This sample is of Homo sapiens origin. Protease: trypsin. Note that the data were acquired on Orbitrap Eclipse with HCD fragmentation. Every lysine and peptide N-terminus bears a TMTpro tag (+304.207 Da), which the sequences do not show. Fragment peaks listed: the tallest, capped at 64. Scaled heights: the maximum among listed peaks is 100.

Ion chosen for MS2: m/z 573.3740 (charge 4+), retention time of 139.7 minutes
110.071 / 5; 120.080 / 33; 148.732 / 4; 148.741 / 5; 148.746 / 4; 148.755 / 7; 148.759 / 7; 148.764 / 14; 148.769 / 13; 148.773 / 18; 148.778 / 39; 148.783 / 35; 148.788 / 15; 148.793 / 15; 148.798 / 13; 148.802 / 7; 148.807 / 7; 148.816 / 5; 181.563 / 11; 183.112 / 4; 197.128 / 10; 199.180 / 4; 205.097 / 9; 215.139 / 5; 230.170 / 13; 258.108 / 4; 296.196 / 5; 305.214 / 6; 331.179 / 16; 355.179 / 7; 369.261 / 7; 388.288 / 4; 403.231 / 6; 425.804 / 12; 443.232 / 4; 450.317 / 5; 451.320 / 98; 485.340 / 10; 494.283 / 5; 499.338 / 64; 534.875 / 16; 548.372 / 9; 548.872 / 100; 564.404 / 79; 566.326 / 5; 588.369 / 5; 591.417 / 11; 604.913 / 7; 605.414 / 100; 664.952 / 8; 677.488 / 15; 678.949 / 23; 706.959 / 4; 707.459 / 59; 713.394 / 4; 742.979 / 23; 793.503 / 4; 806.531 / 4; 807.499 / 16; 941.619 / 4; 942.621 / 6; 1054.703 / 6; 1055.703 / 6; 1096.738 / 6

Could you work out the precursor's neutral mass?
2289.467 Da. Working: subtract the proton mass 1.00728 from the m/z, then multiply by 4.

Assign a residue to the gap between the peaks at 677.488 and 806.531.
The two peaks differ by 129.043; this matches glutamate (E), residue mass 129.043.

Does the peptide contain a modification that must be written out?
No reportable modification.

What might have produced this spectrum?
KLFVLFGAEILK
Chance of being right: 0.99

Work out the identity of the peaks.
Imm-F = 120.080, int. FG = 205.097, int. GAE = 258.108, tag ion = 305.214, b1++ = 369.261, b2++ = 425.804, y1 = 451.320, b3++ = 499.338, b4++ = 548.872, y2 = 564.404, b5++ = 605.414, y3 = 677.488, b6++ = 678.949, b7++ = 707.459, b8++ = 742.979, y4 = 806.531, b9++ = 807.499, b4 = 1096.738

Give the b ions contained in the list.
b1, b2, b3, b4, b5, b6, b7, b8 and b9.

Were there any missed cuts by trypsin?
The peptide has 1, after K1.